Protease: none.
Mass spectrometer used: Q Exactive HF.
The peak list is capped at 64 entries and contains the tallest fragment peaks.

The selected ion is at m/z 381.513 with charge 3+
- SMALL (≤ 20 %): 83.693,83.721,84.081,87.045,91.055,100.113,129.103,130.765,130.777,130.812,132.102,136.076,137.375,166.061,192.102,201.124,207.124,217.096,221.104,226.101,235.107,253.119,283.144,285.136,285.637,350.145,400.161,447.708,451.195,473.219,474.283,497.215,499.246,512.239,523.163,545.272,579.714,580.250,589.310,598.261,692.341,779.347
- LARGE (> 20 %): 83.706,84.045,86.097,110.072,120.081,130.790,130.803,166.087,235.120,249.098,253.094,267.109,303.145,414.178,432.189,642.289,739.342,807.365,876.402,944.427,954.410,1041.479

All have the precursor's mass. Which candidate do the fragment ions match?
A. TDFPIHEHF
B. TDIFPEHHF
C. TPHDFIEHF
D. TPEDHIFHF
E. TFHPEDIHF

C, sequence TPHDFIEHF.

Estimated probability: 0.99
Annotation: 84.045 is imm(E-H2O), 86.097 is imm(L/I), 110.072 is imm(H), 120.081 is imm(F), 166.087 is y1+, 207.124 is PH-CO internal, 217.096 is b4-H2O++, 226.101 is b4++, 235.120 is PH internal, 249.098 is EH-H2O internal, 253.094 is HD internal, 267.109 is EH internal, 285.136 is y2-H2O+, 303.145 is y2+, 350.145 is PHD internal, 400.161 is HDF internal, 414.178 is y3-H2O+, 432.189 is y3+, 451.195 is b4+, 497.215 is PHDF internal, 512.239 is y8-H2O++, 545.272 is y4+, 580.250 is b5-H2O+, 598.261 is b5+, 692.341 is y5+, 739.342 is PHDFIE internal, 807.365 is y6+, 944.427 is y7+, 1041.479 is y8+